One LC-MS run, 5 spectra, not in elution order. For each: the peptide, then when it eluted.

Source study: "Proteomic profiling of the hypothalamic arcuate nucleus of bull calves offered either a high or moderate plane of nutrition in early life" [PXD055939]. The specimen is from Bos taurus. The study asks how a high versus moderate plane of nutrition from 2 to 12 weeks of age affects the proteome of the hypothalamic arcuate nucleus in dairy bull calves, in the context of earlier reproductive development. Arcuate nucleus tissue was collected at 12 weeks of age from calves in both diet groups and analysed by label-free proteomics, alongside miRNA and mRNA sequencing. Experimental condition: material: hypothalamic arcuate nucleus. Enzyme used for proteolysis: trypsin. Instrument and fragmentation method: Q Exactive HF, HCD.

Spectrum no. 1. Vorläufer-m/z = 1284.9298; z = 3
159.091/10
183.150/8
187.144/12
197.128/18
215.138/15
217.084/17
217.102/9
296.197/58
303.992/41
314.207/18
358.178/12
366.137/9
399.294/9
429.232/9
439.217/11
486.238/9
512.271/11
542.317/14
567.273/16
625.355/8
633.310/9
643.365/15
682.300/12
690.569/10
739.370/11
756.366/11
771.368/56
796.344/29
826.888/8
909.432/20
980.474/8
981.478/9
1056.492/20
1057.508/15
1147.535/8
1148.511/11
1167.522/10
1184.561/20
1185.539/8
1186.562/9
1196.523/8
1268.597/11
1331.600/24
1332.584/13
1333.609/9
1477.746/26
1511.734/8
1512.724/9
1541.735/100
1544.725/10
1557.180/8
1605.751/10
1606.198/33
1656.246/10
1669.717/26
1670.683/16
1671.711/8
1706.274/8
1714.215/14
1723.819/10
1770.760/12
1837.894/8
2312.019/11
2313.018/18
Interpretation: LTVIDTPGFGDHINNENC[+57.0215]WQPIM[+15.9949]QFINDQYEK
Confidence: very high
Could also be: n/a
Annotated peaks:
- y_3, 439.217
- y_4, 567.273
- y_5, 682.300
- y_6, 796.344
- y_7, 909.432
- y_8, 1056.492
- y_9, 1184.561
- y_10, 1331.600
- y_12, 1541.735
- y_12++, 771.368
- y_25++, 1557.180
- y_27++, 1656.246
- b_2, 215.138
- b_3, 314.207
- b_5, 542.317
- b_6, 643.365
- b_16, 1723.819
- b_17, 1837.894
- b_20, 2312.019
- y_9-NH3, 1167.522
- y_12-CH4SO++, 739.370
- y_13-NH3++, 826.888
- b_2-H2O, 197.128
- b_3-H2O, 296.197
- b_6-H2O, 625.355
- b_20-H2O++, 1147.535
- b_21-NH3++, 1196.523
- a_2, 187.144
- int(PIM[+15.9949]), 358.178
- int(TVID), 429.232
- int(QPIM[+15.9949]), 486.238
- int(PIM[+15.9949]QF), 633.310
- immonium W, 159.091
- b_20 iso1, 2313.018
RT (min): 98.5

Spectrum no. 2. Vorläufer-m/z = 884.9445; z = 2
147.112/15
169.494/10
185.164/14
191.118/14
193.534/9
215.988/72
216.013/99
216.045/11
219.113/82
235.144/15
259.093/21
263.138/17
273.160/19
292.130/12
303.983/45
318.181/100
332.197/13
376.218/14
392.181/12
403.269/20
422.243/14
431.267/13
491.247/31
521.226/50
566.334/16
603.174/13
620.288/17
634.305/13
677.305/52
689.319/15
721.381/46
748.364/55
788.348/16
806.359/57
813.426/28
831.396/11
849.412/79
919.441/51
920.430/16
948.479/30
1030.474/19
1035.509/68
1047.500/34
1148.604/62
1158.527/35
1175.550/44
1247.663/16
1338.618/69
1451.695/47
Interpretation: FAVLYQQLEGEDQTK
Confidence: very high
Could also be: n/a
Annotated peaks:
- y_1, 147.112
- y_3, 376.218
- y_4, 491.247
- y_5, 620.288
- y_6, 677.305
- y_7, 806.359
- y_8, 919.441
- y_9, 1047.500
- y_10, 1175.550
- y_11, 1338.618
- y_12, 1451.695
- b_2, 219.113
- b_3, 318.181
- b_4, 431.267
- y_7-H2O, 788.348
- y_9-NH3, 1030.474
- y_10-NH3, 1158.527
- a_2, 191.118
- a_4, 403.269
- int(YQ), 292.130
RT (min): 72.8

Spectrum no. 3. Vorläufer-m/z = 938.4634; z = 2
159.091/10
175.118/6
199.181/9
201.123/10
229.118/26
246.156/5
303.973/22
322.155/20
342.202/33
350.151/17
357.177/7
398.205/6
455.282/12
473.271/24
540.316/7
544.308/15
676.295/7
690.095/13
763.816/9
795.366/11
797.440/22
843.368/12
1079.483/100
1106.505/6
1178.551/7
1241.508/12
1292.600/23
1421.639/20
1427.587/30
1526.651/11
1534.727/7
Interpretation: DLLIENVPYC[+57.0215]DAPTQK
Confidence: very high
Could also be: n/a
Annotated peaks:
- y_4, 473.271
- y_5, 544.308
- y_9, 1079.483
- y_10, 1178.551
- y_11, 1292.600
- y_12, 1421.639
- y_13, 1534.727
- b_2, 229.118
- b_3, 342.202
- b_4, 455.282
- b_7, 797.440
- a_2, 201.123
- int(IEN), 357.177
- int(APTQ), 398.205
RT (min): 74.9

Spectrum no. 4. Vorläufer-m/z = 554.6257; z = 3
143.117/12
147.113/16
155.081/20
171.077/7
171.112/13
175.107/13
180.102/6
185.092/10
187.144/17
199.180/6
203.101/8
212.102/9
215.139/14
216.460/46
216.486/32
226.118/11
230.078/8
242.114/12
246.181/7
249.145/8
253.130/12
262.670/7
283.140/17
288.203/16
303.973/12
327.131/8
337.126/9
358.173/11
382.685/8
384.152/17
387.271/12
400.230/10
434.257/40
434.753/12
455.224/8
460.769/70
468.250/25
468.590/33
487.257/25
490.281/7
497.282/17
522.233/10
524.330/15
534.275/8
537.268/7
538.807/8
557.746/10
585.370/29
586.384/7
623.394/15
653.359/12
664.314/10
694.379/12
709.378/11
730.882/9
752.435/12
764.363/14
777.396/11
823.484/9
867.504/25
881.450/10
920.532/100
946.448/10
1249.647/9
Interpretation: TTGPGGDGVPAEVHIVR
Confidence: very high
Could also be: n/a
Annotated peaks:
- y_3, 387.271
- y_4, 524.330
- y_4++, 262.670
- y_5, 623.394
- y_6, 752.435
- y_7, 823.484
- y_8, 920.532
- y_8++, 460.769
- y_10++, 538.807
- y_13++, 653.359
- y_14+++, 468.250
- y_15+++, 487.257
- b_2, 203.101
- b_2-H2O, 185.092
- b_3-H2O, 242.114
- a_2, 175.107
- int(GPG), 212.102
- int(GGD), 230.078
- int(PGGD), 327.131
- int(PGGDG), 384.152
RT (min): 50.3

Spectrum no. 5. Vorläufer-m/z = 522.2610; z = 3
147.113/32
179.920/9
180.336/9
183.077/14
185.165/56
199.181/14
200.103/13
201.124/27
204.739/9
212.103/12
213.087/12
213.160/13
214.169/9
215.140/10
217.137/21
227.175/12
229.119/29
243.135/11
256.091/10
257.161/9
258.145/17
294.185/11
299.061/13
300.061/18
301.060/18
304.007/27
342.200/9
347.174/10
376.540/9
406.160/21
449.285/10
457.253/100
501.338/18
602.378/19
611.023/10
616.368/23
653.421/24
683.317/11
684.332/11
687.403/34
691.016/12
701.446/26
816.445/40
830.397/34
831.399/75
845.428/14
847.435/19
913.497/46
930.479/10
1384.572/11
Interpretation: AQFEELC[+57.0215]ADLLQK
Confidence: very high
Could also be: n/a
Annotated peaks:
- y_1, 147.113
- y_4, 501.338
- y_5, 616.368
- y_6, 687.403
- y_7, 847.435
- b_2, 200.103
- b_3, 347.174
- y_2-H2O, 257.161
- y_2-NH3, 258.145
- b_2-NH3, 183.077
- int(DLL), 342.200
- int(FEE), 406.160
RT (min): 80.9